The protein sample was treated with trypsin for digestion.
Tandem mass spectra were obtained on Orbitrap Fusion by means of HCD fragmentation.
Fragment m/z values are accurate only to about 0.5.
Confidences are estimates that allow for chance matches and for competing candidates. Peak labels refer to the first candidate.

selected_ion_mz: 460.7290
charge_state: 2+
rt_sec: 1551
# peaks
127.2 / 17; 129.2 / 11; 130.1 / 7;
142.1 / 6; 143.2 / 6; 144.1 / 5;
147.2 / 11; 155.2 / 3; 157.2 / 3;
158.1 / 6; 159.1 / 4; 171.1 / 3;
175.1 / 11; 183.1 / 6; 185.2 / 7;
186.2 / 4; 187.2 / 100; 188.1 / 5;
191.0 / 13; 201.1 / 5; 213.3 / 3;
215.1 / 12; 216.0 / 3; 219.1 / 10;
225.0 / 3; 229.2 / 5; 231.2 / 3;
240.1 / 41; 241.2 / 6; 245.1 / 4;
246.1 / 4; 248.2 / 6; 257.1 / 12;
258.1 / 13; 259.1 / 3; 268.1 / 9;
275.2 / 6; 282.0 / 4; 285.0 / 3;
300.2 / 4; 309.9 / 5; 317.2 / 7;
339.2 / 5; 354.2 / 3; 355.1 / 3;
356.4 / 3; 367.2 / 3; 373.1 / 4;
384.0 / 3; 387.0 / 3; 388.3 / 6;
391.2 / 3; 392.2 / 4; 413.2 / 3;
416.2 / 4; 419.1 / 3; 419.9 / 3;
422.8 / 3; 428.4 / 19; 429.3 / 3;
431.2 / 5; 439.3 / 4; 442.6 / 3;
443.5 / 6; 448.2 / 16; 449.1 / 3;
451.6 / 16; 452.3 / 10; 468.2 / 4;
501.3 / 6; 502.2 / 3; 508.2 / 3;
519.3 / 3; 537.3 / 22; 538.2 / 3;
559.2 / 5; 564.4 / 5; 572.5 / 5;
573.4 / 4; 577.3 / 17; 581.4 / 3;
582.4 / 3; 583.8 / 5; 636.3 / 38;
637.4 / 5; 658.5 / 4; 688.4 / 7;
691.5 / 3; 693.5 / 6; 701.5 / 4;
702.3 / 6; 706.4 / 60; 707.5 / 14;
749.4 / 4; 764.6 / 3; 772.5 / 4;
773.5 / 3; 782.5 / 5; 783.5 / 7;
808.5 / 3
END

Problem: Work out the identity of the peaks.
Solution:
- 158.1: y1-NH3
- 175.1: y1
- 187.2: a2
- 215.1: b2
- 246.1: y2
- 300.2: y3-NH3
- 317.2: y3
- 431.2: y4-NH3
- 448.2: y4
- 449.1: y4 iso1
- 451.6: prec-H2O 2+
- 577.3: y5
- 706.4: y6
- 707.5: y6 iso1

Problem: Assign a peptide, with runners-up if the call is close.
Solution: {"TIEEMAAR": "99%"}

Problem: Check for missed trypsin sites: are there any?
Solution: None.

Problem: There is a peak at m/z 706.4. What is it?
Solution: Assignment for m/z 706.4: y6, i.e. the last 6 residues (EEMAAR), charge 1+.

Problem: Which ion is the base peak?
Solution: The peak at m/z 187.2 comes from a2, that is, the first 2 residues (TI), charge 1+, minus CO.

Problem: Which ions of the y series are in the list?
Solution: y1, y2, y3, y4, y5 and y6.